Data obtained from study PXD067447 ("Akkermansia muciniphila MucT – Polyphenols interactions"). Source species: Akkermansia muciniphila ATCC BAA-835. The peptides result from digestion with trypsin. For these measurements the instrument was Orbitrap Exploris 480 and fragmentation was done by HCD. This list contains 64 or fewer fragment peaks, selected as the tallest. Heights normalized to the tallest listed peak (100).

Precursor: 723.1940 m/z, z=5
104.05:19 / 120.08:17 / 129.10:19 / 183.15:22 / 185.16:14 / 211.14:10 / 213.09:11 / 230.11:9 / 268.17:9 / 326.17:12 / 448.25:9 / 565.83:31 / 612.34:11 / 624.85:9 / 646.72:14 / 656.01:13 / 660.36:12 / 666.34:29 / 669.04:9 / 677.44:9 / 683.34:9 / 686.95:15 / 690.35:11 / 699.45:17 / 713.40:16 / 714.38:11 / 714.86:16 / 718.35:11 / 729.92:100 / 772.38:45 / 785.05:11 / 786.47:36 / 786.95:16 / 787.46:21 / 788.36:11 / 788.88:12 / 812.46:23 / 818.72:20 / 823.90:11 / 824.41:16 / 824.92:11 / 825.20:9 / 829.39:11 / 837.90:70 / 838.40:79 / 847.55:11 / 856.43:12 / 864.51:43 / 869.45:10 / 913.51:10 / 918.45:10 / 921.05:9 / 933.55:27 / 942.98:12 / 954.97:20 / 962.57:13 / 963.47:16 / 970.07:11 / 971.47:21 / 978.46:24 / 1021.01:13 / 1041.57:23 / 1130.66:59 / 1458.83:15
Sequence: VGRGFATGDENKVPDMPIGVIPIDSIFSPVTRVK (prob. 90%)
Modifications: none | Chemical formula: C162H263N43O48S | Monoisotopic mass: 3610.9181 Da | Precursor error: +4.3 ppm | Protein match: DNA-directed RNA polymerase subunit alpha (rpoA, B2UL53) | Residues: 161-194 | Protein's organism: Akkermansia muciniphila | Neutral mass: 3610.934 Da
Peak annotations: y13^2+ (729.92); b16^2+ M+1 (838.40); b16^2+ (837.90); b15^2+ (772.38); y16^2+ (864.51); y7 (786.47); b13^2+ (666.34); y8 (933.55); int(PI-CO) (183.15); b19^2+ (971.47); Imm-M (104.05); a2 (129.10); y6 (699.45); Imm-F (120.08); b14^2+ (714.86); y13 (1458.83); y18^3+ (646.72); b20^2+ (1021.01); b18^2+ (942.98); b16-NH3^2+ (829.39); int(PD) (213.09); int(PI) (211.14); y17^2+ (921.05); y11^2+ (624.85); int(PIG) (268.17); int(ATG) (230.11)